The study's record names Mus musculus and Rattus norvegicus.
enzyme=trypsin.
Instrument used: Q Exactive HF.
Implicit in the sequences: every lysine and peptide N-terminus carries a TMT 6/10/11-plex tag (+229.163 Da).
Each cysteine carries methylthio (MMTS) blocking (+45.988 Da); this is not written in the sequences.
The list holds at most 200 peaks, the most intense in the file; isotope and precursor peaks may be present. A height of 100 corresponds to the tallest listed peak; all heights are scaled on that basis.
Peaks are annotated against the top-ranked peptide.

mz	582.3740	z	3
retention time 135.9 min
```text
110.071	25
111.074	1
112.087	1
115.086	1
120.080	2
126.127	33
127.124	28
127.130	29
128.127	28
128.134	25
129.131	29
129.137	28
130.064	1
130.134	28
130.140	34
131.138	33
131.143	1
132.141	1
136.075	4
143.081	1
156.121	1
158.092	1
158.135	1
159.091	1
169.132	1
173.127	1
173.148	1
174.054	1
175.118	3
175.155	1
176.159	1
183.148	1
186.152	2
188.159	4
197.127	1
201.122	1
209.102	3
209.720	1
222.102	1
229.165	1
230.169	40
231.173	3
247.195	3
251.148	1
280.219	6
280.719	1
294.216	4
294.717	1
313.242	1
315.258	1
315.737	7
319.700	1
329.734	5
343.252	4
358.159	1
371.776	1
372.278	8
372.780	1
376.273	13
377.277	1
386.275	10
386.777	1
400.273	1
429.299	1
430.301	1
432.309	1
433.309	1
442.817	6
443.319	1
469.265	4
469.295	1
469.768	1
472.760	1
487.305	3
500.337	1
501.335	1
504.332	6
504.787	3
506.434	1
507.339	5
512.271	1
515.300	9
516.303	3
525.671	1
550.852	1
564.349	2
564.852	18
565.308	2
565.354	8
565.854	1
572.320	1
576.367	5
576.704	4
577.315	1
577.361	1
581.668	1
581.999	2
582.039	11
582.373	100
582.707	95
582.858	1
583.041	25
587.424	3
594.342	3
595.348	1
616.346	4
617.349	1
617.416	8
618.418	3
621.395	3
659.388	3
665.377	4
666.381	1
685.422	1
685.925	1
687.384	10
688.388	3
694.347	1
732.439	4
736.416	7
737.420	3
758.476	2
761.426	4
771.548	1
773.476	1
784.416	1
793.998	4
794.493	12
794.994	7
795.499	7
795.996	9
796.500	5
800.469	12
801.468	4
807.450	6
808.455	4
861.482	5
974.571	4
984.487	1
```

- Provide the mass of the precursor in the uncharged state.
  With 1.00728 as the proton mass, (m/z − 1.00728) × 3 = 1744.100 Da.

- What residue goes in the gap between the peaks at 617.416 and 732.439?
  Between the peaks lies a gap of 115.023, matching aspartate (D), for which the residue mass is 115.027.

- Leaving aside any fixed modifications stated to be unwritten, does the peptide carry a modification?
  No, nothing to report.

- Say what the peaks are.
  376.273 (y1 +K) | 504.332 (y2 +Q) | 617.416 (y3 +L) | 732.439 (y4 +D) | 861.482 (y5 +E) | 974.571 (y6 +L) | 587.424 (b1 +K) | 294.216 (b1^2) | 329.734 (b2^2 +A) | 771.548 (b3 +I) | 386.275 (b3^2) | 442.817 (b4^2 +L) | 507.339 (b5^2 +E) | 564.852 (b6^2 +D) | 621.395 (b7^2 +L) | 685.422 (b8^2 +Q) | 487.305 (y2-17) | 576.367 (precursor-18^3) | 582.373 (precursor^3) | 358.159 (internal LED) | 230.169 (cleaved tag) | 126.127 (reporter) | 127.124 (reporter) | 127.130 (reporter) | 128.127 (reporter) | 128.134 (reporter) | 129.131 (reporter) | 129.137 (reporter) | 130.134 (reporter) | 130.140 (reporter) | 131.138 (reporter) | 131.143 (reporter) | 132.141 (reporter 13C) | 231.173 (cleaved tag 13C) | 294.717 (b1^2 13C) | 377.277 (y1 13C) | 386.777 (b3^2 13C) | 443.319 (b4^2 13C) | 565.354 (b6^2 13C) | 565.854 (b6^2 13C2) | 576.704 (precursor-18^3 13C) | 582.707 (precursor^3 13C) | 583.041 (precursor^3 13C2) | 618.418 (y3 13C) | 685.925 (b8^2 13C)

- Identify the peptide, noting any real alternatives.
  KAILEDLQK
Confidence: 99%

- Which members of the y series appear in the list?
  y1, y2, y3, y4, y5 and y6.